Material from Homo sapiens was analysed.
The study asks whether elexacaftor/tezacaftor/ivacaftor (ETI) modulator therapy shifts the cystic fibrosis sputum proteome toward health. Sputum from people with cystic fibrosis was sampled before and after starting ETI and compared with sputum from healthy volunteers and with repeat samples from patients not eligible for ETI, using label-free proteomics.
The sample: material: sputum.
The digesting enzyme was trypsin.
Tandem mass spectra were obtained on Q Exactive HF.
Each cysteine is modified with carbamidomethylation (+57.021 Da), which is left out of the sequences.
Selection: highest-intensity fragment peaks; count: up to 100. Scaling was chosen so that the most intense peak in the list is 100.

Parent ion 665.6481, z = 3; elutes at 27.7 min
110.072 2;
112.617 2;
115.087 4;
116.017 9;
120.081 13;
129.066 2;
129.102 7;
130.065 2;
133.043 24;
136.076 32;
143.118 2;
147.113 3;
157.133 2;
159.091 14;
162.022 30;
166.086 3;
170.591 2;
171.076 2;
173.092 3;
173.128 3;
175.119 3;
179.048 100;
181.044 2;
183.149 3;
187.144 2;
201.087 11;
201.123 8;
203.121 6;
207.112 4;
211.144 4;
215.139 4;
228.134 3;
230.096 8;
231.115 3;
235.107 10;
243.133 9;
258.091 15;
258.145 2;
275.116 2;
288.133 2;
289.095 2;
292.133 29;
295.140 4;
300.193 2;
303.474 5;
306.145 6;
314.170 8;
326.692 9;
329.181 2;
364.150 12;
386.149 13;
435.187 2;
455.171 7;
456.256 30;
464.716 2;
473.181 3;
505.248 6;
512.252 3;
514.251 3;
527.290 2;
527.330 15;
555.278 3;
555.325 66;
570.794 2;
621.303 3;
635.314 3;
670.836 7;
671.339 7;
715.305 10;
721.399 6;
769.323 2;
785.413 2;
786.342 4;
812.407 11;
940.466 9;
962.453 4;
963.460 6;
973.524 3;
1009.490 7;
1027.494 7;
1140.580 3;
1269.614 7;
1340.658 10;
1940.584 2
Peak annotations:
m/z 179.048: y1
m/z 292.133: y2
m/z 456.256: b4
m/z 555.325: b5
m/z 326.692: b6(2+)
m/z 812.407: b7
m/z 940.466: b8
m/z 1027.494: b9
m/z 514.251: b9(2+)
m/z 1140.580: b10
m/z 570.794: b10(2+)
m/z 1269.614: b11
m/z 635.314: b11(2+)
m/z 1340.658: b12
m/z 670.836: b12(2+)
m/z 1009.490: b9-H2O
m/z 505.248: b9-H2O(2+)
m/z 527.330: a5
m/z 173.092: int(EA-CO)
m/z 173.128: int(SL-CO)
m/z 201.087: int(EA)
m/z 201.123: int(SL)
m/z 207.112: int(AY-CO)
m/z 215.139: int(LE-CO)
m/z 230.096: int(PC-CO)
m/z 235.107: int(AY)
m/z 243.133: int(LE)
m/z 258.091: int(PC)
m/z 289.095: int(CQ)
m/z 306.145: int(AYA)
m/z 314.170: int(LEA)
m/z 329.181: int(QSL)
m/z 364.150: int(EAY)
m/z 386.149: int(PCQ)
m/z 435.187: int(EAYA)
m/z 473.181: int(PCQS)
m/z 715.305: int(PCQSLE)
m/z 133.043: immonium C(cam)
m/z 136.076: immonium Y
m/z 671.339: b12(2+) iso1
Suggested sequence: GRLEVPCQSLEAYAELC
Conf.: 99%
Close rivals: none in contention
Chemical formula: C84H135N23O29S2
Calculated mass: 1993.9237 Da
Precursor mass error: -0.6 ppm
Explained intensity: 73%
Cleavages seen: 11 of 16
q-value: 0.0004
Source protein: Mucin-5B (MUC5B, Q9HC84)
Precursor neutral mass: 1993.922 Da
Peptide ends: one end was not made by the enzyme
Order not shown by the fragments: G1-E4, Y13-E15